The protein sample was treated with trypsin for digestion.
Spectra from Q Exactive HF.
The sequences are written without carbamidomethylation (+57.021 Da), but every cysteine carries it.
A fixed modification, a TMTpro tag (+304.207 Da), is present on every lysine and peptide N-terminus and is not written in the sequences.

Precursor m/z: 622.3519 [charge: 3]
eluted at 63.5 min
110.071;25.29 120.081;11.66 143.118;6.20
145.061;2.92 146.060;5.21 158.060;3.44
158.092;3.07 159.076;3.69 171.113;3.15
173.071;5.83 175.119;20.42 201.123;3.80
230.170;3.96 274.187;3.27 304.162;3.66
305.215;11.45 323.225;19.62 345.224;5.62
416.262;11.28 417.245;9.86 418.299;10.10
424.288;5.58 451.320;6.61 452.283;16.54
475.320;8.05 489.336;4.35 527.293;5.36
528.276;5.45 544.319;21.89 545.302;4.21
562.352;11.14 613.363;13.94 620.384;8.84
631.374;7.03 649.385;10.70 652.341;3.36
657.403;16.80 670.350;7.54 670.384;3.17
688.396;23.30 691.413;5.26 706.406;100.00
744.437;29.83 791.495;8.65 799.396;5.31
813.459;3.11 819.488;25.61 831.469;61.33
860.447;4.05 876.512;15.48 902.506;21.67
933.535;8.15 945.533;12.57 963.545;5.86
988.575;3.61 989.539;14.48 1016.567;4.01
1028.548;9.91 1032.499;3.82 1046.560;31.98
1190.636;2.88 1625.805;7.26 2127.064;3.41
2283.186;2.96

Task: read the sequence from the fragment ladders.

The precursor ion (m/z 622.3519, charge 3+) has a neutral mass of 1864.034 Da.

In the y series, reading runs from the C-terminus and begins at water plus a proton (19.018):
y1 175.119: +156.101 = R
y2 274.187: +99.068 = V
y3 345.224: +71.037 = A
y4 416.262: +71.038 = A
y5 544.319: +128.057 = Q
y6 657.403: +113.084 = L/I
y7 744.437: +87.034 = S
y8 831.469: +87.032 = S
y9 902.506: +71.037 = A
y10 989.539: +87.033 = S
y11 1046.560: +57.021 = G
How far from the last y ion to MH+? 818.48 = a gap of unknown composition

Reading from the N-terminal end, the b series starts at a proton (1.007):
b1 418.299: +417.292 = L/I with the terminal +304.21
b2 475.320: +57.021 = G
b3 562.352: +87.032 = S
b4 649.385: +87.033 = S
b5 706.406: +57.021 = G
b6 819.488: +113.082 = L/I
b7 876.512: +57.024 = G
b8 963.545: +87.033 = S

It matches LGSSGLGSASSIQAAVR, which is 1864.034 Da by calculation. Telling L from I takes more than these masses.

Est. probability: 99%
What each peak is: 143.12 -> GL-CO internal | 145.06 -> GS internal | 158.09 -> y1-NH3+ | 159.08 -> SA internal | 171.11 -> GL internal | 175.12 -> y1+ | 201.12 -> SI internal | 274.19 -> y2+ | 305.22 -> intact tag | 345.22 -> y3+ | 416.26 -> y4+ | 418.30 -> b1+ | 475.32 -> b2+ | 527.29 -> y5-NH3+ | 544.32 -> y5+ | 562.35 -> b3+ | 631.37 -> b4-H2O+ | 649.39 -> b4+ | 657.40 -> y6+ | 688.40 -> b5-H2O+ | 706.41 -> b5+ | 744.44 -> y7+ | 791.50 -> a6+ | 813.46 -> y8-H2O+ | 819.49 -> b6+ | 831.47 -> y8+ | 876.51 -> b7+ | 902.51 -> y9+ | 945.53 -> b8-H2O+ | 963.55 -> b8+ | 989.54 -> y10+ | 1016.57 -> b9-H2O+ | 1028.55 -> y11-H2O+ | 1046.56 -> y11+ | 1190.64 -> b11-H2O+